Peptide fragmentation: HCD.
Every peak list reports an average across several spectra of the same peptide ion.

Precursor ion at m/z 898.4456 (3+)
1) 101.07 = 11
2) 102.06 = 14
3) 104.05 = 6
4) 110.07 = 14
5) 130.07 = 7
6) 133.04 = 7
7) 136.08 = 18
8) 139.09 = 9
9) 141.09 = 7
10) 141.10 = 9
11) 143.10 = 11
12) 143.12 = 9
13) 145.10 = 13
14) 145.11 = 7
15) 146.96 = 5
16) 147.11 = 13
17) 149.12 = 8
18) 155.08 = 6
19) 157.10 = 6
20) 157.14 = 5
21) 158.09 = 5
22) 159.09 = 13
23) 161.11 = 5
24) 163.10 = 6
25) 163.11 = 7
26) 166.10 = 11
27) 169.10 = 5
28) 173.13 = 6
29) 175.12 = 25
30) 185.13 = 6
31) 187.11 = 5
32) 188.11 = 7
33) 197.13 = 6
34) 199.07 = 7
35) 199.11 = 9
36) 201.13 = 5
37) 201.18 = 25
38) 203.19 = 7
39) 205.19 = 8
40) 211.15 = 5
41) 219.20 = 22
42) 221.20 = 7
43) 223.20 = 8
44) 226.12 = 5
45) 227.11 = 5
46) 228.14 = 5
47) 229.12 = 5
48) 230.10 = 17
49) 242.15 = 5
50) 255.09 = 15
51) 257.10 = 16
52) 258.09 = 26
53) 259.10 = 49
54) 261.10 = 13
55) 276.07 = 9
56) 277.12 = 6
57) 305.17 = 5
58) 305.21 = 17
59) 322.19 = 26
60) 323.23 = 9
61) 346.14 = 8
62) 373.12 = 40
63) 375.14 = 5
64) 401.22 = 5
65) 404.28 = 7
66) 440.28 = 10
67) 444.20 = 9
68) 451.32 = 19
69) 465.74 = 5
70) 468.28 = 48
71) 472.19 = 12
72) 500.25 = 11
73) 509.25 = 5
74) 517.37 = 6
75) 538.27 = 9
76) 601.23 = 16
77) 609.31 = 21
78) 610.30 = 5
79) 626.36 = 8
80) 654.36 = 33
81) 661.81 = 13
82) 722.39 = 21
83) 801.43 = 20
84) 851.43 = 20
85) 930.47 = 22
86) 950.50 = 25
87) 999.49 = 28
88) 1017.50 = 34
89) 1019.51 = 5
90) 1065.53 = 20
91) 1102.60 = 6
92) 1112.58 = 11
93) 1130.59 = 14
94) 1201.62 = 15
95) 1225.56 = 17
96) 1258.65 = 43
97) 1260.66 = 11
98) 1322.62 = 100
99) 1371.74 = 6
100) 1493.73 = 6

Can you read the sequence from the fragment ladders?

From precursor m/z 898.4456 and charge 3+, the neutral mass comes to 2692.315 Da.

y ladder as read from the C-terminus, with water plus a proton (19.018) as the base:
y1 175.12: +156.10 = R
y2 322.19: +147.07 = F
y4 538.27: +216.08 = a mass that would fit C + L/I, or D + T, or E + S
y5 609.31: +71.04 = A
y6 722.39: +113.08 = L/I
y7 851.43: +129.04 = E
y8 950.50: +99.07 = V
y9 1065.53: +115.03 = D
y 1225.56: +160.03 = a mass that would fit C + G
y 1322.62: +97.06 = P
Remainder from the last y ion to MH+: 1370.70 = a stretch of undetermined residues

Start at 1.007 (a proton) and follow the b series from the N-terminus:
b1 468.28: +467.27 = Y with the terminal +304.21
b2 654.36: +186.08 = W
b3 801.43: +147.07 = F
b4 930.47: +129.04 = E
b5 1017.50: +87.03 = S
b6 1130.59: +113.09 = L/I
b7 1201.62: +71.03 = A
b8 1258.65: +57.03 = G
b9 1371.74: +113.09 = L/I

What the steps support is [iTRAQ8plex]-YWFESLAGLP<gap 160.03>DVELA<gap 216.08>FR; they leave the rest open. Any L could be I.

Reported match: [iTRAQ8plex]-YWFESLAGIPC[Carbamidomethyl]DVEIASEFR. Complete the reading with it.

- C[Carbamidomethyl]: calculated 160.031, observed 160.03
- SE: calculated 216.075, observed 216.08
Peptide mass: 2692.315 Da (calculated).

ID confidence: 99%
Matched peaks: 175.12 (y1), 322.19 (y2), 226.12 (y3 2+), 538.27 (y4), 609.31 (y5), 722.39 (y6), 851.43 (y7), 950.50 (y8), 1065.53 (y9), 1225.56 (y10), 1322.62 (y11), 661.81 (y11 2+), 468.28 (b1), 654.36 (b2), 801.43 (b3), 930.47 (b4), 1017.50 (b5), 1130.59 (b6), 1201.62 (b7), 1258.65 (b8), 1371.74 (b9), 158.09 (y1-NH3), 305.17 (y2-NH3), 999.49 (b5-H2O), 1112.58 (b6-H2O), 440.28 (a1), 626.36 (a2), 1102.60 (a6), 157.14 (internal-LA-CO), 173.13 (internal-SL-CO), 185.13 (internal-LA), 201.13 (internal-SL), 211.15 (internal-IP), 229.12 (internal-VE), 230.10 (internal-PC[Carbamidomethyl]-CO), 242.15 (internal-LAG), 258.09 (internal-PC[Carbamidomethyl]), 276.07 (internal-C[Carbamidomethyl]D), 277.12 (internal-FE), 373.12 (internal-PC[Carbamidomethyl]D), 375.14 (internal-C[Carbamidomethyl]DV), 472.19 (internal-PC[Carbamidomethyl]DV), 601.23 (internal-PC[Carbamidomethyl]DVE), 102.06 (Imm-E), 133.04 (Imm-C(cam)), 136.08 (Imm-Y), 159.09 (Imm-W), 305.21 (whole tag)